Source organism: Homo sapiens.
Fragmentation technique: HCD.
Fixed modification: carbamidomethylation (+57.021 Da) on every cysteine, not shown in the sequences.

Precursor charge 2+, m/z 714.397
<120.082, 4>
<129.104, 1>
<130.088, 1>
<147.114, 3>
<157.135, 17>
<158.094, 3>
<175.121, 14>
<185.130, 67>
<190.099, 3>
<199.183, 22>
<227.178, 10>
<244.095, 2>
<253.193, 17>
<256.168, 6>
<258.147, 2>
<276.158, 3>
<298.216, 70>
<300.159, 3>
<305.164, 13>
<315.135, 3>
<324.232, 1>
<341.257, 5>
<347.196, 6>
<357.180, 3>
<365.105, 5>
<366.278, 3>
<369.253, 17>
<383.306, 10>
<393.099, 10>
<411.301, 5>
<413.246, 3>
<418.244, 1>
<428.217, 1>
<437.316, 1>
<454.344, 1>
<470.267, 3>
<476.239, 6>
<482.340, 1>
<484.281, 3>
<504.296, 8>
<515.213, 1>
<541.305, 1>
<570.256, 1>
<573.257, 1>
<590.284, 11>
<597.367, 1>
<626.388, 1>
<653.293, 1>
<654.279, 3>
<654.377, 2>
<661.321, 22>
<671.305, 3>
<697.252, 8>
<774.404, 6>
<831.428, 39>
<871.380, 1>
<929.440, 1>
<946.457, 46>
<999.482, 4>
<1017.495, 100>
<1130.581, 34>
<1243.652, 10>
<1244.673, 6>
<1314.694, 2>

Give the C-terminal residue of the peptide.
K, that is, lysine.

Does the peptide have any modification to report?
The answer is no.

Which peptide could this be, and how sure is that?
IALIADGLANEAEK (99%)

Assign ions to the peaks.
m/z 147.114: y1
m/z 276.158: y2
m/z 347.196: y3
m/z 476.239: y4
m/z 590.284: y5
m/z 661.321: y6
m/z 774.404: y7
m/z 831.428: y8
m/z 946.457: y9
m/z 1017.495: y10
m/z 1130.581: y11
m/z 1314.694: y13
m/z 185.130: b2
m/z 298.216: b3
m/z 411.301: b4
m/z 482.340: b5
m/z 597.367: b6
m/z 129.104: y1-H2O
m/z 130.088: y1-NH3
m/z 258.147: y2-H2O
m/z 573.257: y5-NH3
m/z 999.482: y10-H2O
m/z 157.135: a2
m/z 383.306: a4
m/z 454.344: a5
m/z 199.183: int(LI-CO)
m/z 227.178: int(LI)
m/z 244.095: int(NE)
m/z 300.159: int(IAD)
m/z 315.135: int(ANE)
m/z 357.180: int(IADG)
m/z 369.253: int(ALIA)
m/z 413.246: int(LIAD)
m/z 428.217: int(LANE)

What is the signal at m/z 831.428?
That's y8 at m/z 831.428, in other words the last 8 residues (GLANEAEK), charge 1+.